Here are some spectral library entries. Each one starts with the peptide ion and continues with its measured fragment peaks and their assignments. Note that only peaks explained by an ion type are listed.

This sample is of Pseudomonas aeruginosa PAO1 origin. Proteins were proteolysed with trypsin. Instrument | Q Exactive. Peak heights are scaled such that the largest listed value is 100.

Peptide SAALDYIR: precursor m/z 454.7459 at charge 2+
(86.097, 60) <imm. L/I>; (112.087, 2) <imm. R-NH3>; (115.087, 5) <internal-AA-CO>; (131.082, 100) <a2>; (136.076, 10) <imm. Y>
(143.082, 3) <internal-AA>; (157.134, 25) <internal-AL-CO>; (158.093, 6) <y1-NH3>; (159.076, 83) <b2>; (175.119, 25) <y1>
(185.128, 9) <internal-AL>; (230.113, 36) <b3>; (271.177, 5) <y2-NH3>; (288.203, 5) <y2>; (300.157, 3) <internal-ALD>
(434.241, 2) <y3-NH3>; (451.265, 29) <y3>; (566.293, 47) <y4>; (679.376, 24) <y5>; (750.414, 35) <y6>
Estimated confidence: very high, 99%

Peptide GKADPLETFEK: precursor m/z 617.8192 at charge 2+
(86.097, 12) <imm. L/I>; (102.055, 5) <imm. E>; (120.081, 7) <imm. F>; (129.102, 100) <y1-H2O>; (130.087, 6) <y1-NH3>
(147.113, 11) <y1>; (169.097, 8) <b2-NH3>; (186.124, 45) <b2>; (239.150, 16) <b3-H2O>; (240.133, 3) <b3-NH3>
(257.160, 9) <b3>; (258.142, 4) <y2-H2O>; (276.155, 5) <y2>; (315.165, 3) <internal-KAD>; (340.185, 5) <internal-PLE>
(372.188, 33) <b4>; (423.224, 9) <y3>; (432.226, 3) <y7++>; (441.236, 3) <internal-PLET>; (524.272, 14) <y4>
(589.308, 4) <y10++>; (608.808, 3) <prec-H2O++>; (653.313, 8) <y5>; (711.373, 4) <b7>; (717.346, 5) <internal-PLETFE>
(766.393, 3) <y6>; (812.410, 4) <b8>; (845.437, 4) <y7-H2O>; (863.451, 74) <y7>; (960.470, 3) <y8-H2O>
(978.479, 20) <y8>; (1049.516, 35) <y9>; (1088.521, 3) <b10>
Estimated confidence: very high, 99%